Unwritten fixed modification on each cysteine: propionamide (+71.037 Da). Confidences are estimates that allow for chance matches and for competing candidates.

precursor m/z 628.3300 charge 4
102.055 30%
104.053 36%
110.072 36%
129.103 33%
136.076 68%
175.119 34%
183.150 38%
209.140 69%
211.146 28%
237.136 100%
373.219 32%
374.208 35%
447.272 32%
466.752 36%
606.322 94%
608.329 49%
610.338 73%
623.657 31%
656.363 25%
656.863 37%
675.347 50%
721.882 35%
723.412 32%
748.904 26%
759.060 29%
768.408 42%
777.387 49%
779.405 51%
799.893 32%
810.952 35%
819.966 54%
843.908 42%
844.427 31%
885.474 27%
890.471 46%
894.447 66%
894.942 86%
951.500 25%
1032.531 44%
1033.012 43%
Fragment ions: y1 +R 175.119; y3 +PT 373.219; y7 777.387; y8 +L 890.471; y12²⁺ 656.363; y13²⁺ +M 721.882; y14²⁺ +D 779.405; y15²⁺ +E 843.908; y16²⁺ +T 894.447; y18²⁺ +YI 1032.531; b2 +HV 237.136; b4 +PI 447.272; b5 +Y 610.338; b6 +I 723.412; b17-H2O²⁺ 951.500; a2 209.140; int PI-CO 183.150; int PI 211.146; int PIY 374.208; imm(E) 102.055; imm(M) 104.053; imm(H) 110.072; imm(Y) 136.076; y12²⁺ M+1 656.863; y16²⁺ M+1 894.942
Candidates, best first:
1. HVPIYITEDMVGHKLGEFAPTR	very strong, 99%
Molecular formula: C114H176N30O32S
Share of listed intensity explained: 65%
Bond coverage: 12 of 21
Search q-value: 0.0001
Source protein: Small ribosomal subunit protein uS19 (rpsS, A0A1M6G877)
Order not fixed by the main ion series: H1-V2, P3-I4, V11-K14, G16-A19, P20-T21

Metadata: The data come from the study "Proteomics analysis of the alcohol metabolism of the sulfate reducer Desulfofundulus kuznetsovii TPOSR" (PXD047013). Organism of origin: Desulfofundulus sp. TPOSR. The sample: strain: TPOSR (DSM 110707); genome: GCF_011393055.1; material: cells; treatment: lactate (20 mM) as electron donor; time: mid-exponential phase. Proteins were cut into peptides with trypsin. Instrument: Orbitrap Exploris 480 (fragmentation by HCD).